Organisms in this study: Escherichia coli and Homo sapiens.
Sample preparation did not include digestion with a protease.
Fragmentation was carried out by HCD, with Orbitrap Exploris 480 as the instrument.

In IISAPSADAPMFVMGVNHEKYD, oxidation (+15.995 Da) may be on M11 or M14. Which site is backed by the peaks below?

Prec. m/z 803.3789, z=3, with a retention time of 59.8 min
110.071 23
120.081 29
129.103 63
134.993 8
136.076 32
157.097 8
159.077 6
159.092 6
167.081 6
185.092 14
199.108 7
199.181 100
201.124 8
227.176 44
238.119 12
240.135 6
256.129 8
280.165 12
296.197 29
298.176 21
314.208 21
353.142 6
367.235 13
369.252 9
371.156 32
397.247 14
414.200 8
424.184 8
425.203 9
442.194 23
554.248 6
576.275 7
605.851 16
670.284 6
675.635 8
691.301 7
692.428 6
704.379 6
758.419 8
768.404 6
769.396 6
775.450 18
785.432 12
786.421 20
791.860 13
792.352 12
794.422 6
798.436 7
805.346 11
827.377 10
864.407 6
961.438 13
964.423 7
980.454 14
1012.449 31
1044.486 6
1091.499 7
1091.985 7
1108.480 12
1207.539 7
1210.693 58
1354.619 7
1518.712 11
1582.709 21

The site that agrees with y9 at 1108.480, y10 at 1207.539 and y11 at 1354.619 is M14 and not M11. It is on M14, making the peptide IISAPSADAPMFVM[Oxidation]GVNHEKYD.

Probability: 99%
Peak assignments:
110.071: H immonium
120.081: F immonium
129.103: int(GV-CO)
136.076: Y immonium
157.097: int(GV)
159.077: int(SA)
167.081: int(PS-H2O)
185.092: int(PS)
199.181: a2
201.124: int(IS)
227.176: b2
238.119: int(SAP-H2O)
256.129: int(SAP)
296.197: b3-H2O
314.208: b3
367.235: b4-H2O
371.156: int(PSAD)
425.203: y3
442.194: int(PSADA)
554.248: y4
691.301: y5
791.860: y13++
805.346: y6
827.377: y14++
961.438: y8
980.454: y18-CH4SO++
1012.449: y18++
1091.499: y20++
1108.480: y9
1207.539: y10
1354.619: y11
1518.712: y13-CH4SO
1582.709: y13